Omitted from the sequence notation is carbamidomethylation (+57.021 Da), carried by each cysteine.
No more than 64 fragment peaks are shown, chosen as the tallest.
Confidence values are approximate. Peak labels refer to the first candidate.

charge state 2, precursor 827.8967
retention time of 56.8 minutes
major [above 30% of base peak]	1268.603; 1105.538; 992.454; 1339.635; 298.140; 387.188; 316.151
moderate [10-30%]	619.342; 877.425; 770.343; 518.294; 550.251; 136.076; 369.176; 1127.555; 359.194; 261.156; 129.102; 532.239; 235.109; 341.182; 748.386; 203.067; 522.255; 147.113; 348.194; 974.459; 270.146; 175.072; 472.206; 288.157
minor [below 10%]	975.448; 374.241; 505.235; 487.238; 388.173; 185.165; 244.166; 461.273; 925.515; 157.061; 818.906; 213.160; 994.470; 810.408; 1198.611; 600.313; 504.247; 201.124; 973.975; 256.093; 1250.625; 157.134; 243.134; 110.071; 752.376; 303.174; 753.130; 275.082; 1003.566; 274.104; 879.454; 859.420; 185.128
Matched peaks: {"y_1": 147.113, "y_2": 261.156, "y_3": 374.241, "y_4": 461.273, "y_5": 518.294, "y_6": 619.342, "y_7": 748.386, "y_8": 877.425, "y_9": 992.454, "y_10": 1105.538, "y_11": 1268.603, "y_12": 1339.635, "b_2": 203.067, "b_3": 316.151, "b_4": 387.188, "b_5": 550.251, "y_1-H2O": 129.102, "y_8-H2O": 859.420, "b_3-H2O": 298.140, "b_4-H2O": 369.176, "b_5-H2O": 532.239, "a_2": 175.072, "a_3": 288.157, "a_4": 359.194, "a_5": 522.255, "IA-CO internal": 157.134, "IA internal": 185.128, "SI internal": 201.124, "AY internal": 235.109, "IAY internal": 348.194, "imm Y": 136.076}
Candidate: N[Deamidated]SIAYLDEETGSLNK, probability 0.99
PTMs: deamidation on N1 | Formula: C70H111N17O29 | Intensity explained: 74% | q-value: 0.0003 | Protein's organism: Mus musculus | Neutral mass: 1653.779 Da

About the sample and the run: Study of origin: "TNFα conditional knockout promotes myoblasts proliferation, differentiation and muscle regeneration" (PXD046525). Sample from Mus musculus. The sample: material: primary myoblasts; genotype: floxed control (Tnf flox); time: 2 days differentiation; extract: nuclear protein fraction. The digestion used trypsin. The instrument was Orbitrap Exploris 480, and the fragmentation method was HCD.